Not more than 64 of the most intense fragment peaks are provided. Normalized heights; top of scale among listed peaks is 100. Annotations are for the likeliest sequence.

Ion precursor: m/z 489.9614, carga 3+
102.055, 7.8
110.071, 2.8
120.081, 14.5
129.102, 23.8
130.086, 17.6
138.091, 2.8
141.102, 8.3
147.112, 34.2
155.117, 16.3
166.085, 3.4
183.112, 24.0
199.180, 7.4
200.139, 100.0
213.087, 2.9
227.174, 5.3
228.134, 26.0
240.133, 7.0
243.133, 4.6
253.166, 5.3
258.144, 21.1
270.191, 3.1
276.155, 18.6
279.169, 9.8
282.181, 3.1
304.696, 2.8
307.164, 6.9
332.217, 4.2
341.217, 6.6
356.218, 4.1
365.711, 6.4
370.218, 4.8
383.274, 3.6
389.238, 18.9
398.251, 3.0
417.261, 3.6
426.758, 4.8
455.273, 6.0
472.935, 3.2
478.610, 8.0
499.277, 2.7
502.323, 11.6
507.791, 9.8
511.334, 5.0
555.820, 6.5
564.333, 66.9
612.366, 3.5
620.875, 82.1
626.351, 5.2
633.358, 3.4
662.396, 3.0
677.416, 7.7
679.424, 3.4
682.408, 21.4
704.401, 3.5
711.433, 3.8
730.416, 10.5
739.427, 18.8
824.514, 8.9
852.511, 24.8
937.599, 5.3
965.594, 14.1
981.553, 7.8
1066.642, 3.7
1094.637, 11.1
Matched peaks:
147.112	y(1)+
276.155	y(2)+
389.238	y(3)+
502.323	y(4)+
633.358	y(5)+
730.416	y(6)+
365.711	y(6)++
507.791	y(8)++
564.333	y(9)++
620.875	y(10)++
677.416	y(11)++
228.134	b(2)+
341.217	b(3)+
129.102	y(1)-H2O+
130.086	y(1)-NH3+
258.144	y(2)-H2O+
499.277	y(8)-NH3++
555.820	y(9)-NH3++
612.366	y(10)-NH3++
200.139	a(2)+
199.180	LI-CO internal
227.174	LI internal
243.133	LE internal
270.191	LR internal
356.218	ILE internal
383.274	ILR internal
398.251	LRQ internal
511.334	ILRQ internal
102.055	imm E
Proposed peptide: NLILRQPMILEK (high)
Mods: none | Chemical formula: C66H118N18O17S | Explained intensity: 65% | Backbone bonds with an ion: 10 of 11 | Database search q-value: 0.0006 | Taxon: Homo sapiens | Observed mass: 1466.862 Da

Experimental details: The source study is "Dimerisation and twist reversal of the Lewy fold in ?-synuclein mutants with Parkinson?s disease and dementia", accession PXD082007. Taxonomy: Homo sapiens. Sample details: material: brain; extract: sarkosyl-insoluble fraction; method: label-free LC-MS/MS, Q Exactive Plus. Protease for the digest: trypsin. The fragmentation method was HCD.